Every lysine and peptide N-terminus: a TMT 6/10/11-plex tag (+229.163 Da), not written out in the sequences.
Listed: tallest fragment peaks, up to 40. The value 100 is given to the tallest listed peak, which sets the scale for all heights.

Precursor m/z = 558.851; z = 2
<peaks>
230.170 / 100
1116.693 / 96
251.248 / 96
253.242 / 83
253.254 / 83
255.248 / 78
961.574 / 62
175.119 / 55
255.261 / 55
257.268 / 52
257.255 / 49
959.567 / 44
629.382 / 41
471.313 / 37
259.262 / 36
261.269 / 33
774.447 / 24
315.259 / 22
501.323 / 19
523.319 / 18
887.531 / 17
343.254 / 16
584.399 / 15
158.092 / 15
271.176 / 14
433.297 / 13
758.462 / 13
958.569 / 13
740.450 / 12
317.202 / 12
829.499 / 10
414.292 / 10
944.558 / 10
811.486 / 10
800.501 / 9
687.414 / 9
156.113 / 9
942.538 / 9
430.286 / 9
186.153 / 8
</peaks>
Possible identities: {"IAGISSAIR": "99%"}
Explained intensity: 34%
Bond coverage: 7 of 8
Organism: Pisum sativum
Neutral mass: 1115.687 Da
Order taken from the database: none
Assigned peaks:
y1-NH3 158.092
y1 175.119
tag ion 230.170
y2-NH3 271.176
a1 315.259
b1 343.254
b2 414.292
b3 471.313
b4 584.399
b6-H2O 740.450
b6 758.462
y8 774.447
b7-H2O 811.486
b7 829.499
parent 1116.693

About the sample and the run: Species of origin: Lathyrus oleraceus subsp. oleraceus. Recorded for this sample: material: seed protein isolate. The digesting enzyme was trypsin. Run on Q Exactive.